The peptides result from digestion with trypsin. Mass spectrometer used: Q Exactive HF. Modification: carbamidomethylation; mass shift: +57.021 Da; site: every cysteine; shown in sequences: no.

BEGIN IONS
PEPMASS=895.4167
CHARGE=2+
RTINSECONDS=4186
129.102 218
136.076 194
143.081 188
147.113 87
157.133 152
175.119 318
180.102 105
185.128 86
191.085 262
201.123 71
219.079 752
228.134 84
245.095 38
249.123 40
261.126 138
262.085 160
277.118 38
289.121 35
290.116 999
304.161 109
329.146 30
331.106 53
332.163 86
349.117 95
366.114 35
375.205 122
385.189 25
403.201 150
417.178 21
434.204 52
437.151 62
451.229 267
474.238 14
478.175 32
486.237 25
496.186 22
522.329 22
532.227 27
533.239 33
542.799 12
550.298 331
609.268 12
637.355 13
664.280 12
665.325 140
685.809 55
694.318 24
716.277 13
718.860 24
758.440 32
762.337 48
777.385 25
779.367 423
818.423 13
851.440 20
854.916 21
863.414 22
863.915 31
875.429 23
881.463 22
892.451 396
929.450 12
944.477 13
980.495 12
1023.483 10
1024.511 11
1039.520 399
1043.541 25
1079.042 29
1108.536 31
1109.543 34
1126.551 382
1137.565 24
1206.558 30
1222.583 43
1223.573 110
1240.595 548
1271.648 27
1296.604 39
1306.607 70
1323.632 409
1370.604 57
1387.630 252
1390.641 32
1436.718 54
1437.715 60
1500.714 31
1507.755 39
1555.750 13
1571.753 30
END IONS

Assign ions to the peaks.
175.12: y1 | 191.09: MS-28 internal | 201.12: SI internal | 219.08: MS internal | 249.12: FE-28 internal | 261.13: IM(ox) internal | 262.09: M(ox)N internal | 277.12: FE internal | 290.12: b3 | 304.16: y2 | 329.15: VND internal | 331.11: M(ox)NS-18 internal | 332.16: MSI internal | 349.12: M(ox)NS internal | 375.21: a4 | 385.19: b4-18 | 403.20: b4 | 434.20: y3-17 | 451.23: y3 | 486.24: b5-64 | 496.19: M(ox)NSF internal | 532.23: b5-18 | 664.28: b6 | 685.81: y11-17(2+) | 694.32: y11(2+) | 863.41: precursor-64(2+) | 863.92: precursor-64(2+) isotope | 875.43: y7-17 | 892.45: y7 | 1039.52: y8 | 1108.54: y9-18 | 1109.54: y9-18 isotope | 1126.55: y9 | 1222.58: y10-18 | 1223.57: y10-17 | 1240.60: y10 | 1323.63: y11-64 | 1370.60: y11-17 | 1387.63: y11 | 1436.72: y12-64 | 1437.72: y12-64 isotope | 1500.71: y12

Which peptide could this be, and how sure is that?
  AMSIM(ox)NSFVNDLFER [almost certain]

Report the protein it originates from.
Histone H2B (H2BK1, F1N5F3), residues 55 to 69 (other genes whose proteins hold it: 1).

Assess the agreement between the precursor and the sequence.
The calculated m/z equals 895.4160; accordingly, the error equals +0.8 ppm.

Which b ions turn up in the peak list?
b3, b4 and b6.